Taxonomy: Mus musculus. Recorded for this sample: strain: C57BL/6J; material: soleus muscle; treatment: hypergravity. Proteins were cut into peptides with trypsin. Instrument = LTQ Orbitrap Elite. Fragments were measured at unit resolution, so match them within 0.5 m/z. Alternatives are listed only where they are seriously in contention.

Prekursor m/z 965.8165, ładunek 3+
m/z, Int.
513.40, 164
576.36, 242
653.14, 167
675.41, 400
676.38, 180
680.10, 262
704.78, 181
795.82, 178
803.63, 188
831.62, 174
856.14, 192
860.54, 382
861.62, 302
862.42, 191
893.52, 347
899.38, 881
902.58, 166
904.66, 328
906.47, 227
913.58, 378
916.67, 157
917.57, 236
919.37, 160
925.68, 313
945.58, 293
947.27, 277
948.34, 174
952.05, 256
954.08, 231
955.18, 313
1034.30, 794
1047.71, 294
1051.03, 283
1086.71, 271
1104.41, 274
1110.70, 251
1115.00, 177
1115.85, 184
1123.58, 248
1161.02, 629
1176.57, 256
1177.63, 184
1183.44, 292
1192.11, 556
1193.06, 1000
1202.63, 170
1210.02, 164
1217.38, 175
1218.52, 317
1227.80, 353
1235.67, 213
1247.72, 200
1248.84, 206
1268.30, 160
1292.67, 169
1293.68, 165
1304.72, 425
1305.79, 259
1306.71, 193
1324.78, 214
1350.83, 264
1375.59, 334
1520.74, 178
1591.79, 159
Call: ALQEAHQQTLDD(cam)LQAEEDKVNTLTK
Posterior probability: 0.15
Other possibilities: ALQEAHQQTLD(cam)DLQAEEDKVNTLTK (0.15); ALQEAHQQTLDDLQAEEDK(cam)VNTLTK (0.10); ALQEAH(cam)QQTLDDLQAEEDKVNTLTK (0.10); anything else (0.50)
Precursor neutral mass: 2894.428 Da
Peaks accounted for under the best match: y5+ at 576.36, y6+ at 675.41, y7+ at 803.63, y9+ at 1047.71, y10+ at 1176.57, y11+ at 1247.72, y19++ at 1123.58, y20++ at 1192.11, y21++ at 1227.80, y23+++ at 904.66, b5+ at 513.40, b8+ at 906.47, b11+ at 1235.67, b12++ at 704.78, b13+ at 1520.74, b15++ at 860.54, b20++ at 1161.02, b22++ at 1268.30, b23++ at 1324.78, y12+ or b24++ at 1375.59, y6+ isotope at 676.38, y10+ isotope at 1177.63